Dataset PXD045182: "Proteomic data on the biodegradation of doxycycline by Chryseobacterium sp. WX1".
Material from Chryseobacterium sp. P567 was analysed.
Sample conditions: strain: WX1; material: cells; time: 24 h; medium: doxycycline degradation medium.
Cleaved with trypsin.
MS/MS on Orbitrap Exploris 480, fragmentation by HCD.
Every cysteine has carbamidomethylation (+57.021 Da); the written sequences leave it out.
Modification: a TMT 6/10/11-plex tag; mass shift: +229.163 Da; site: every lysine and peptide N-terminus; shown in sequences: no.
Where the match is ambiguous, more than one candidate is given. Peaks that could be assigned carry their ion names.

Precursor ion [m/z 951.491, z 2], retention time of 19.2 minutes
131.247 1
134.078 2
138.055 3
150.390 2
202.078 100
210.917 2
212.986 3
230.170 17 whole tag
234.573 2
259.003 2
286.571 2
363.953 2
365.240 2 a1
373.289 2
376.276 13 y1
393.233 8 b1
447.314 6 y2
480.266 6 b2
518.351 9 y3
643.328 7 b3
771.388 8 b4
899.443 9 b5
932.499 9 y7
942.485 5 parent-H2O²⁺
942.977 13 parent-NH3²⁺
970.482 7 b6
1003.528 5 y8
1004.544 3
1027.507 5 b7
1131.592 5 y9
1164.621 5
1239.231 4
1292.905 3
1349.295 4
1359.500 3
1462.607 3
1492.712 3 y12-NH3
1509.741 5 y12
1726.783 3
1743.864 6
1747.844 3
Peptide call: YSYQQAGNNEAAK (very high)
Matched intensity: 47%; Backbone bonds with an ion: 10 of 12; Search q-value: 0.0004; Precursor neutral mass: 1900.967 Da